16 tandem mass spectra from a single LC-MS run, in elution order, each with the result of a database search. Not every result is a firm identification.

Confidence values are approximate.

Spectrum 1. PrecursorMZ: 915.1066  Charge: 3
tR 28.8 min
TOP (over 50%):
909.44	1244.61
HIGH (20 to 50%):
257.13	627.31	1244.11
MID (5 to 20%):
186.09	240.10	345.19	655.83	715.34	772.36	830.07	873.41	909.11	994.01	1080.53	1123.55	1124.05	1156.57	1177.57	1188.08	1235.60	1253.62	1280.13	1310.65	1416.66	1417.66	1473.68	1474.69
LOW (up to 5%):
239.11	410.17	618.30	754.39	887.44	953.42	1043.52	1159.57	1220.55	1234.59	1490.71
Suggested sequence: QGAP[Oxidation]GASGDRGPP[Oxidation]GPVGPP[Oxidation]GLTGPSGEP[Oxidation]GR
Match probability: 35%
Also possible: n/a
Marked peaks: 345.19 y3, 715.34 y7, 772.36 y8, 873.41 y9, 1043.52 y11, 1156.57 y12, 1253.62 y13, 627.31 y13²⁺, 1310.65 y14, 655.83 y14²⁺, 994.01 y21²⁺, 1123.55 y24²⁺, 1244.11 y27²⁺, 186.09 b2, 257.13 b3, 1490.71 b17, 1235.60 y13-H2O, 618.30 y13-H2O²⁺, 239.11 b3-H2O, 240.10 b3-NH3, 410.17 b5-NH3, 953.42 b11-NH3, 1220.55 b14-NH3, 1416.66 b16-NH3, 1473.68 b17-NH3, 909.11 p-H2O³⁺, 909.44 p-NH3³⁺, 1124.05 y24²⁺+i, 1244.61 y27²⁺+i, 1417.66 b16-NH3+i, 1474.69 b17-NH3+i

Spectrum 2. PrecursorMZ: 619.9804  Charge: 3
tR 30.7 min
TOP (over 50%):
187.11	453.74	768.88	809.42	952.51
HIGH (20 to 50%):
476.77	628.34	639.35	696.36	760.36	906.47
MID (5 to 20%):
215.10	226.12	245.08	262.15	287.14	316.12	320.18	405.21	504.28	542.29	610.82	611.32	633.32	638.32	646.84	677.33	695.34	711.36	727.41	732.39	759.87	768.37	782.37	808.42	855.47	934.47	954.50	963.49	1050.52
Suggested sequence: IGPP[Oxidation]GP[Oxidation]SGISGPP[Oxidation]GPP[Oxidation]GPAGK
Match probability: 20%
Also possible: IGP[Oxidation]P[Oxidation]GPSGISGPP[Oxidation]GPP[Oxidation]GPAGK (15%)
The peaks do not settle the modification site.
Marked peaks for the leading candidate: 542.29 y6, 639.35 y7, 320.18 y7²⁺, 696.36 y8, 809.42 y9, 405.21 y9²⁺, 906.47 y10, 453.74 y10²⁺, 963.49 y11, 1050.52 y12, 610.82 y14²⁺, 638.32 b7, 695.34 b8, 808.42 b9, 187.11 y2-NH3, 677.33 b8-H2O, 934.47 b11-H2O, 226.12 internal GPA

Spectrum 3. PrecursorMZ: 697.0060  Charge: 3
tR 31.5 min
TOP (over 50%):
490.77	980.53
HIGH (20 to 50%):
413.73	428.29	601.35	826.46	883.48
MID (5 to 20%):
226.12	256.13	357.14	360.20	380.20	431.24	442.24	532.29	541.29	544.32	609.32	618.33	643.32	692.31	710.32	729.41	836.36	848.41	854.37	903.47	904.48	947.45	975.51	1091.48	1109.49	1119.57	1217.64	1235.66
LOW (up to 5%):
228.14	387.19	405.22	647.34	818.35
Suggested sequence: none found

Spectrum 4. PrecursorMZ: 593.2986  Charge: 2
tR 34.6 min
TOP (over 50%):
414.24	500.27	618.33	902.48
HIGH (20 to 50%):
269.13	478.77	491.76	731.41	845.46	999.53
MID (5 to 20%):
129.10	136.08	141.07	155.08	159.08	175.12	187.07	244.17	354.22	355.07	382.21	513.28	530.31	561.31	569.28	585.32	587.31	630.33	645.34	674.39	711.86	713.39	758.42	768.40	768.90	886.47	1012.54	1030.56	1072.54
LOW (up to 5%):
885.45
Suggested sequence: GEPGNIGFP[Oxidation]GPK
Match probability: 75%
Also possible: n/a
Marked peaks: 244.17 y2, 414.24 y4, 561.31 y5, 618.33 y6, 731.41 y7, 845.46 y8, 902.48 y9, 999.53 y10, 500.27 y10²⁺, 187.07 b2, 129.10 y1-H2O, 885.45 y9-NH3, 491.76 y10-NH3²⁺, 159.08 a2, 155.08 internal PG, 269.13 internal PGN, 382.21 internal PGNI

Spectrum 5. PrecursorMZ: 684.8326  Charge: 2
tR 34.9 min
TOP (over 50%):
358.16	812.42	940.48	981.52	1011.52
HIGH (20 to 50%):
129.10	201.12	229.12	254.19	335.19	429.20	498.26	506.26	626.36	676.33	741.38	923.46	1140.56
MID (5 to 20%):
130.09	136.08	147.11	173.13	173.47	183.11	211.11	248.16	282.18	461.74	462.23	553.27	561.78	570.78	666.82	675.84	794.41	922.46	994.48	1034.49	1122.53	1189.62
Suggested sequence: [Formyl]-SLEAQADKYSTK
Match probability: 85%
Also possible: n/a
Modified residues: formylation on the N-terminus
Formula: C58H93N15O23
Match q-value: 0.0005
Marked peaks: 147.11 y1, 248.16 y2, 335.19 y3, 498.26 y4, 626.36 y5, 741.38 y6, 812.42 y7, 940.48 y8, 1011.52 y9, 506.26 y9²⁺, 1140.56 y10, 570.78 y10²⁺, 229.12 b2, 358.16 b3, 429.20 b4, 1034.49 b9, 129.10 y1-H2O, 130.09 y1-NH3, 794.41 y7-H2O, 922.46 y8-H2O, 923.46 y8-NH3, 461.74 y8-H2O²⁺, 462.23 y8-NH3²⁺, 994.48 y9-NH3, 561.78 y10-H2O²⁺, 211.11 b2-H2O, 201.12 a2, 675.84 p-H2O²⁺, 676.33 p-NH3²⁺, 136.08 immonium Y

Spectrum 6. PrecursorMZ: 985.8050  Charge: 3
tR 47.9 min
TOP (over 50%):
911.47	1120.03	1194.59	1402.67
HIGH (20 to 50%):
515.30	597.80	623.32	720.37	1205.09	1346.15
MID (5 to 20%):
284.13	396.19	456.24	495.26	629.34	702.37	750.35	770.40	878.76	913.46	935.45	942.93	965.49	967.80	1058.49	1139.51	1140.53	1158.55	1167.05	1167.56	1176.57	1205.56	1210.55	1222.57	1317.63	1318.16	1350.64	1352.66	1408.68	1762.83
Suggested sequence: GPP[Oxidation]GAVGAP[Oxidation]GPQGFQGPAGEPGEPGQTGPAGAR
Match probability: 30%
Also possible: GPP[Oxidation]GAVGAPGP[Oxidation]QGFQGPAGEPGEPGQTGPAGAR (5%)
The peaks do not settle the modification site.
Marked peaks for the leading candidate: 629.34 y7, 911.47 y10, 456.24 y10²⁺, 1194.59 y13, 597.80 y13²⁺, 1167.05 y25²⁺, 396.19 b5, 495.26 b6, 623.32 b8, 1222.57 b14, 1350.64 b15, 1176.57 y13-H2O, 1158.55 y25-NH3²⁺, 1058.49 b13-NH3, 1205.56 b14-NH3, 284.13 internal GEP, 1167.56 y25²⁺+i

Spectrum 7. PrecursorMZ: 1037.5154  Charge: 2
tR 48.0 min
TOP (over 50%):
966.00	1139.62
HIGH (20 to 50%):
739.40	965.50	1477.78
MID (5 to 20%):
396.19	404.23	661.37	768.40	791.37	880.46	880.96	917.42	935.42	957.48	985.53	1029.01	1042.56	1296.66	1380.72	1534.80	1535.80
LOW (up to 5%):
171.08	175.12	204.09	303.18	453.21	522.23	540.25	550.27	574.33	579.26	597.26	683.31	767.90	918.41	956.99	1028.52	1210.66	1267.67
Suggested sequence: GSP[Oxidation]GPQGPP[Oxidation]GAPGPGGISGITGAR
Match probability: 75%
Also possible: n/a
Marked peaks: 175.12 y1, 303.18 y3, 404.23 y4, 574.33 y6, 661.37 y7, 985.53 y11, 1042.56 y12, 1139.62 y13, 1210.66 y14, 1267.67 y15, 1380.72 y16, 1477.78 y17, 739.40 y17²⁺, 1534.80 y18, 767.90 y18²⁺, 880.46 y20²⁺, 965.50 y22²⁺, 540.25 b6, 597.26 b7, 935.42 b11, 956.99 y22-NH3²⁺, 522.23 b6-H2O, 579.26 b7-H2O, 917.42 b11-H2O, 918.41 b11-NH3, 1028.52 p-H2O²⁺, 1029.01 p-NH3²⁺, 171.08 internal P[Oxidation]G, 396.19 internal P[Oxidation]GPQ, 550.27 internal P[Oxidation]GPQGP, 768.40 y18²⁺+i, 966.00 y22²⁺+i, 1535.80 y18+i

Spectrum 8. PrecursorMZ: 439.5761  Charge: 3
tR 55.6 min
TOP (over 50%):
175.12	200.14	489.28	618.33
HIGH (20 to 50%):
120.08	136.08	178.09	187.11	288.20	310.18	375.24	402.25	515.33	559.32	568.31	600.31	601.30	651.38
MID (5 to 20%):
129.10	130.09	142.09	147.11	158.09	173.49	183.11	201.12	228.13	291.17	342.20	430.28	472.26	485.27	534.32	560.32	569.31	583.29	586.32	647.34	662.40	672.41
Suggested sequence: NLK[Carboxymethyl]ATLENSLR
Match probability: 70%
Also possible: n/a
Marked peaks: 175.12 y1, 288.20 y2, 375.24 y3, 489.28 y4, 618.33 y5, 228.13 b2, 485.27 b4, 586.32 b5, 158.09 y1-NH3, 472.26 y4-NH3, 600.31 y5-H2O, 601.30 y5-NH3, 568.31 b5-H2O, 200.14 a2, 183.11 internal SL-H2O, 201.12 internal SL

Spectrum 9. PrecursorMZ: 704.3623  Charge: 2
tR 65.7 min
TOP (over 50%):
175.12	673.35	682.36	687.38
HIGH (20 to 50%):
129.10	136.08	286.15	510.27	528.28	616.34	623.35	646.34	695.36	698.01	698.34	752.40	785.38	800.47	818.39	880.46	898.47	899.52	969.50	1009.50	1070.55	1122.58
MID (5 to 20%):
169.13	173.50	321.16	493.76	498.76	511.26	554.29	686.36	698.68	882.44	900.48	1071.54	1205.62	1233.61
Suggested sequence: [Formyl]-TRLEQEIATYR
Match probability: 65%
Also possible: T[Formyl]RLEQEIATYR (20%)
The peaks do not settle the modification site.
Marked peaks for the leading candidate: 175.12 y1, 510.27 y4, 623.35 y5, 752.40 y6, 880.46 y7, 1009.50 y8, 1122.58 y9, 286.15 b2, 528.28 b4, 785.38 b6, 898.47 b7, 969.50 b8, 1070.55 b9, 1233.61 b10, 321.16 y2-NH3, 1205.62 a10, 695.36 p-H2O²⁺, 136.08 immonium Y

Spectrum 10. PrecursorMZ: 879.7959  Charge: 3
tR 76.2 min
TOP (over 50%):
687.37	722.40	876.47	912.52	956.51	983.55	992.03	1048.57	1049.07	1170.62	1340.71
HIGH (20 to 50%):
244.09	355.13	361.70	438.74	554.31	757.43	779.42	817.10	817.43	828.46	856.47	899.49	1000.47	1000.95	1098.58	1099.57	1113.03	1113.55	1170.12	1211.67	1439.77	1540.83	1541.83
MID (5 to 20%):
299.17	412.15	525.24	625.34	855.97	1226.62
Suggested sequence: GLQN[Deamidated]QIANSGLTVELDAPKPQDLSK
Match probability: 75%
Also possible: GLQNQ[Deamidated]IANSGLTVELDAPKPQDLSK (25%)
The peaks do not settle the modification site.
Marked peaks for the leading candidate: 687.37 y6, 912.52 y8, 983.55 y9, 1098.58 y10, 1211.67 y11, 1340.71 y12, 1540.83 y14, 855.97 y16²⁺, 899.49 y17²⁺, 956.51 y18²⁺, 992.03 y19²⁺, 1048.57 y20²⁺, 1170.12 y22²⁺, 299.17 b3, 525.24 b5-NH3, 244.09 internal QN[Deamidated], 856.47 y16²⁺+i, 1049.07 y20²⁺+i, 1170.62 y22²⁺+i, 1541.83 y14+i

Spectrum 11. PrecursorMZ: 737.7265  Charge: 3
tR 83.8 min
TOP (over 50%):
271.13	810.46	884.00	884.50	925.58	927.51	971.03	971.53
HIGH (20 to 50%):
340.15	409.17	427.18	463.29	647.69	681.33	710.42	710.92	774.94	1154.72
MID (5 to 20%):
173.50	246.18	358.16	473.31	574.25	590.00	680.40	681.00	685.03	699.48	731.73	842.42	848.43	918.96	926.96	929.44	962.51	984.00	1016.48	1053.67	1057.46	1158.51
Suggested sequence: [Formyl]-IESSFAEHQTKPEILNLVK
Match probability: 85%
Also possible: n/a
Modified residues: formylation on the N-terminus
Formula: C99H159N25O32
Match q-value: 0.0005
Marked peaks: 246.18 y2, 473.31 y4, 699.48 y6, 925.58 y8, 463.29 y8²⁺, 1053.67 y9, 1154.72 y10, 710.42 y12²⁺, 774.94 y13²⁺, 810.46 y14²⁺, 884.00 y15²⁺, 927.51 y16²⁺, 971.03 y17²⁺, 647.69 y17³⁺, 271.13 b2, 358.16 b3, 1057.46 b9, 1158.51 b10, 926.96 b16²⁺, 962.51 y17-NH3²⁺, 340.15 b3-H2O, 427.18 b4-H2O, 574.25 b5-H2O, 731.73 p-H2O³⁺, 680.40 internal PEILNL, 710.92 y12²⁺+i, 884.50 y15²⁺+i, 971.53 y17²⁺+i

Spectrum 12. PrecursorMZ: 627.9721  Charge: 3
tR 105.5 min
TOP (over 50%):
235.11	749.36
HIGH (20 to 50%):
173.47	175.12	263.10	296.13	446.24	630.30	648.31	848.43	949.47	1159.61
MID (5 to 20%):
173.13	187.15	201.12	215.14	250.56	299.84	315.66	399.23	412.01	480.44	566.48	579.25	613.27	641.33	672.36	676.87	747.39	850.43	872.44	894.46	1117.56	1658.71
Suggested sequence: DFFPSEPLTVTW[Oxidation]SPSR
Match probability: 75%
Also possible: n/a
Marked peaks: 175.12 y1, 446.24 y4, 648.31 y5, 749.36 y6, 848.43 y7, 949.47 y8, 1159.61 y10, 263.10 b2, 630.30 y5-H2O, 315.66 y5-H2O²⁺, 235.11 a2, 173.13 internal TV-CO, 187.15 internal LT-CO, 201.12 internal TV, 215.14 internal LT

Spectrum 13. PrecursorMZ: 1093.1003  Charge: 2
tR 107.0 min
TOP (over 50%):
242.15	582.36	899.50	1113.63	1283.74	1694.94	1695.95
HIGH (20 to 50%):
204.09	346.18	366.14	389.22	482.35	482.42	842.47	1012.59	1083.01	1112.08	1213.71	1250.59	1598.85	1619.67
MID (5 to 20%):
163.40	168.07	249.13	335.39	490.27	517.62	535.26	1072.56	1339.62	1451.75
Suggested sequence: LQFTPN[Deamidated]SIAVTLGPYPPGLAK
Match probability: 90%
Also possible: LQFTPNSIAVTLGPYPPGLAK isolated at M+1 (5%)
The extra dalton could be deamidation or an isotope peak.
Modified residues: deamidation on N6
Formula: C103H161N23O29
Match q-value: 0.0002
Marked peaks for the leading candidate: 582.36 y6, 842.47 y8, 899.50 y9, 1012.59 y10, 1113.63 y11, 1283.74 y13, 1695.95 y17, 242.15 b2, 389.22 b3, 490.27 b4, 1072.56 b10, 249.13 internal FT, 346.18 internal FTP

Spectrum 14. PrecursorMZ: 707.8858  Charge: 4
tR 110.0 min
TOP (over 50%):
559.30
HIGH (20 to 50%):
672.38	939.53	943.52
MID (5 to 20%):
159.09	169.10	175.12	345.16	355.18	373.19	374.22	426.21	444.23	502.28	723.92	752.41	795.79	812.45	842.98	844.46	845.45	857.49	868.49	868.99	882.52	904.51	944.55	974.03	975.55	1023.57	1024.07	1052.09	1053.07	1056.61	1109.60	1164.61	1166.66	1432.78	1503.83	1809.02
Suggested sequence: VSWAPALGPAAALGYHVQ[Deamidated]VGPLLGGAAQR
Match probability: 45%
Also possible: VSWAPALGPAAALGYHVQVGPLLGGAAQR isolated at M+1 (15%)
The extra dalton could be deamidation or an isotope peak.
Marked peaks for the leading candidate: 175.12 y1, 374.22 y3, 502.28 y5, 559.30 y6, 672.38 y7, 882.52 y9, 939.53 y10, 812.45 y16²⁺, 868.99 y17²⁺, 904.51 y18²⁺, 975.55 y20²⁺, 1024.07 y21²⁺, 795.79 y25³⁺, 373.19 b3, 444.23 b4, 974.03 b20²⁺, 169.10 b2-H2O, 355.18 b3-H2O, 426.21 b4-H2O, 943.52 p³⁺, 345.16 internal SWA, 159.09 immonium W

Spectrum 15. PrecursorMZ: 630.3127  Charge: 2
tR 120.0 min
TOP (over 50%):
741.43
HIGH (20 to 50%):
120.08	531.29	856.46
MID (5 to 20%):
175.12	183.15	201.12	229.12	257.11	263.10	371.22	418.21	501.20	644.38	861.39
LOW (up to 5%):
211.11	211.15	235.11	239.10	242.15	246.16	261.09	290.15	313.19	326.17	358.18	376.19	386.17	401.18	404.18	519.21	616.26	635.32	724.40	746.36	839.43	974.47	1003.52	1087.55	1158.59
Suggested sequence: [Formyl]-DLFDPIIQDR
Match probability: 80%
Also possible: n/a
Marked peaks: 175.12 y1, 290.15 y2, 418.21 y3, 531.29 y4, 644.38 y5, 741.43 y6, 371.22 y6²⁺, 856.46 y7, 1003.52 y8, 257.11 b2, 404.18 b3, 519.21 b4, 616.26 b5, 401.18 y3-NH3, 724.40 y6-NH3, 839.43 y7-NH3, 239.10 b2-H2O, 386.17 b3-H2O, 501.20 b4-H2O, 229.12 a2, 376.19 a3, 183.15 internal PI-CO, 211.15 internal PI, 235.11 internal FD-CO, 242.15 internal IQ, 263.10 internal FD, 326.17 internal DPI, 120.08 immonium F

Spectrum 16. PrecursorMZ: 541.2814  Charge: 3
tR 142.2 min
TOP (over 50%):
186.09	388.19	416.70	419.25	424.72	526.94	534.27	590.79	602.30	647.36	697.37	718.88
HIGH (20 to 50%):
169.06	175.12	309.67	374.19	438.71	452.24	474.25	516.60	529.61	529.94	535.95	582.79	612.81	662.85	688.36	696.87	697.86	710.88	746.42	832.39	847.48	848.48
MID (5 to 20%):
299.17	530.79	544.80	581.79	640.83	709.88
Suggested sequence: GQLVPLETVLDMLR and a calcium ion in place of two protons (+37.947 Da), position not fixed by the fragments
Match probability: 90%
Also possible: n/a
Marked peaks: 175.12 y1, 419.25 y3, 534.27 y4, 647.36 y5, 746.42 y6, 847.48 y7, 612.81 y10²⁺, 718.88 y12²⁺, 186.09 b2, 299.17 b3, 709.88 y12-H2O²⁺, 169.06 b2-NH3

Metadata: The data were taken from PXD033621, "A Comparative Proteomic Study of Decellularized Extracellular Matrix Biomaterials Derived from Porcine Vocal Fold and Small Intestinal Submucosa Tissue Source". The sample was taken from Sus scrofa. Proteins were proteolysed with trypsin. Instrument: Orbitrap Fusion.